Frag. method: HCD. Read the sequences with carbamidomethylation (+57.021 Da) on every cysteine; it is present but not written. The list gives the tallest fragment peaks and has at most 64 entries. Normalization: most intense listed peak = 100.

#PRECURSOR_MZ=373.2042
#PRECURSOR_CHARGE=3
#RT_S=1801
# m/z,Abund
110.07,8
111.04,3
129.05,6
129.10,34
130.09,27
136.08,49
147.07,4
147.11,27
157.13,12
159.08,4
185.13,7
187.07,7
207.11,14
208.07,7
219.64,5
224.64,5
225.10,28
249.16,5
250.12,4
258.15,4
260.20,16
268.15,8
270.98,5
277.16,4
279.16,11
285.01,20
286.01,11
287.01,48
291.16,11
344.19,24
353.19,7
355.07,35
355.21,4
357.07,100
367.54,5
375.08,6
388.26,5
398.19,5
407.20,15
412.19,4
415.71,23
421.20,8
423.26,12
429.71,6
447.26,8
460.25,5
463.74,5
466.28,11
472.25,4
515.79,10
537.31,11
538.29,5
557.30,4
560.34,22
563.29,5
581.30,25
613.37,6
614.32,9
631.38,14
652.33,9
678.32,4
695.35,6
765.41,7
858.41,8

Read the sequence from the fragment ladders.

Charge 3+ and m/z 373.2042 put the neutral mass of the precursor at 1116.591 Da.

y ladder, starting at 19.018 for water plus a proton, read from the C-terminus:
y1 147.11: +128.09 = K
y2 260.20: +113.09 = L/I
y3 423.26: +163.06 = Y
y4 537.31: +114.05 = N
y5 652.33: +115.02 = D
y6 765.41: +113.08 = L/I
What is left from the last y ion to MH+: 352.19 = residues not identified by this step

The b series is read from the N-terminus and starts from a proton (1.007):
b2 225.10: +224.09 = perhaps H + S (order unknown)
b3 353.19: +128.09 = K
b4 466.28: +113.09 = L/I
b5 581.30: +115.02 = D
b6 695.35: +114.05 = N
b7 858.41: +163.06 = Y
Difference between MH+ less water and the last b ion: 241.18 = perhaps K + L/I (order unknown)

Putting the steps together: {224.09}KLDNYLK. This is not a full sequence. L stands for leucine or isoleucine, which have the same mass.

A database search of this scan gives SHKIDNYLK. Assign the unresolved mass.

224.09 = SH (calculated 224.091)
Peptide mass: 1116.593 Da (calculated).

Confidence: 0.99
Matched peaks:
y_1	147.11
y_2	260.20
y_3	423.26
y_4	537.31
y_5	652.33
y_6	765.41
y_7(2+)	447.26
y_8(2+)	515.79
y_8(3+)	344.19
b_2	225.10
b_3	353.19
b_4	466.28
b_5	581.30
b_5(2+)	291.16
b_6	695.35
b_7	858.41
b_7(2+)	429.71
y_1-18	129.10
y_1-17	130.09
b_4-18(2+)	224.64
b_5-18	563.29
b_6-17	678.32
b_7-17(2+)	421.20
precursor-17(3+)	367.54
Imm-H	110.07
Imm-Y	136.08